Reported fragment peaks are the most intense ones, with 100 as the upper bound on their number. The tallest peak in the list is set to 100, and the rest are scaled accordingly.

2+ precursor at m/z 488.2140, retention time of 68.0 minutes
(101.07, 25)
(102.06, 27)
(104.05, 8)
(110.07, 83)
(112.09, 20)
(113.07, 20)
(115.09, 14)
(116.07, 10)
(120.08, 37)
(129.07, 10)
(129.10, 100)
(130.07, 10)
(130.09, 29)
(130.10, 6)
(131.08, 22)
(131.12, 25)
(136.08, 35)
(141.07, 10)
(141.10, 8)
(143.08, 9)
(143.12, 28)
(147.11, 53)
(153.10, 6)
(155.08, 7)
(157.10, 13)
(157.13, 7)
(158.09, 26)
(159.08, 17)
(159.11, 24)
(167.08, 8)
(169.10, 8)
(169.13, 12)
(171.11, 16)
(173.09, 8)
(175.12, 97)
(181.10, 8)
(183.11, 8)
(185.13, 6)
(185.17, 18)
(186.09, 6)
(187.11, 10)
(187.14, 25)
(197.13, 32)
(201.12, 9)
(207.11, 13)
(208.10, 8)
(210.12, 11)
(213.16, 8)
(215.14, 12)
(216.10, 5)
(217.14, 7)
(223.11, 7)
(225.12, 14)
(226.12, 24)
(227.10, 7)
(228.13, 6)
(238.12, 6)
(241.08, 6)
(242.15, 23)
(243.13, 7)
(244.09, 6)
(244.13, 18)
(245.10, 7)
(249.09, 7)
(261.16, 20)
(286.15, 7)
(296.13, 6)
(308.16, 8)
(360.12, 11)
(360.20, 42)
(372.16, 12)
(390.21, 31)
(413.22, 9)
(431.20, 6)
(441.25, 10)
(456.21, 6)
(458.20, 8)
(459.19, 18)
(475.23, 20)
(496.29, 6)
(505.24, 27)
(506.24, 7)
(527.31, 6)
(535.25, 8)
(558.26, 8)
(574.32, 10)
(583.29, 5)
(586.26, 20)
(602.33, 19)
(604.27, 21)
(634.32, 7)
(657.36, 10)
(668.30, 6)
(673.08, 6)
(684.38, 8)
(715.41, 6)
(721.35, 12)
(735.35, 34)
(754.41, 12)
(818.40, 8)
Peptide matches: {"(-17.03)-QLM(+15.99)EDGQR": 0.99}
Modifications: cyclisation to pyroglutamate on the N-terminus and oxidation on M3
Theoretical neutral mass: 974.4127 Da
Error: +0.7 ppm
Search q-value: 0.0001
Species: Bordetella bronchiseptica
Neutral mass: 974.413 Da
Peak identities: 101.07 Q immonium; 102.06 E immonium; 104.05 M immonium; 112.09 R-NH3 immonium; 158.09 y1-NH3; 175.12 y1; 197.13 a2; 207.11 b2-H2O; 208.10 b2-NH3; 225.12 b2; 238.12 y4++; 286.15 y2-NH3; 308.16 b3-CH4SO; 360.20 y3; 372.16 b3; 458.20 y4-NH3; 475.23 y4; 586.26 y5-H2O; 604.27 y5

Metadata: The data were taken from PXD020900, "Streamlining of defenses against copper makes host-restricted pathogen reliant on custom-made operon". In terms of species, the sample is from Bordetella bronchiseptica. Recorded for this sample: material: cells; medium: Stainer-Scholte medium. Digestion of the proteins employed trypsin. Acquired on Q Exactive.